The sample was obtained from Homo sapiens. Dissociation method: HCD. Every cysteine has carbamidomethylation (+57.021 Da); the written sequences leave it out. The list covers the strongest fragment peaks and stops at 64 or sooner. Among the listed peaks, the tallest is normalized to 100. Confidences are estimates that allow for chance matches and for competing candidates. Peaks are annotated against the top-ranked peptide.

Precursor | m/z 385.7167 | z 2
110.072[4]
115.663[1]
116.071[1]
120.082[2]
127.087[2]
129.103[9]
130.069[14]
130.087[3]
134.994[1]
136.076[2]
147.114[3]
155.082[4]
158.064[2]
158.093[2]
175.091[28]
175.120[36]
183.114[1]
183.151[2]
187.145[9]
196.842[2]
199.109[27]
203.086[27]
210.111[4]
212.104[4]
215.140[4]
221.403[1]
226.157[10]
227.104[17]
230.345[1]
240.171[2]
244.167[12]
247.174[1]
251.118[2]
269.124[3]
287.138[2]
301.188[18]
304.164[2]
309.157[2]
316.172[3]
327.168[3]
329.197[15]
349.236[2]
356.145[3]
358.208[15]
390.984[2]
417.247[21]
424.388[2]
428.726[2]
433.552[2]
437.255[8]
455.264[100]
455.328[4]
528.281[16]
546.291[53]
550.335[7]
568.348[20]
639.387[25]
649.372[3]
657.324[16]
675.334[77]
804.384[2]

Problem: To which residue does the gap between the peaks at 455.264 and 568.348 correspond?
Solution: Measured gap 113.084 versus residue mass 113.084: a match to leucine or isoleucine (L/I).

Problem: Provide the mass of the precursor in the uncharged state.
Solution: Result 769.419 Da; calc: (m/z − 1.00728) × 2.

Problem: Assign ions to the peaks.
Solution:
147.114	y1 +K
244.167	y2 +P
301.188	y3 +G
358.208	y4 +G
455.264	y5 +P
568.348	y6 +I
639.387	y7 +A
203.086	b2 +MA
316.172	b3 +I
129.103	y1-H2O
130.087	y1-NH3
226.157	y2-H2O
175.091	a2
212.104	int. PGG
309.157	int. PGGP

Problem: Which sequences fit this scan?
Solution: MAIPGGPK, 0.99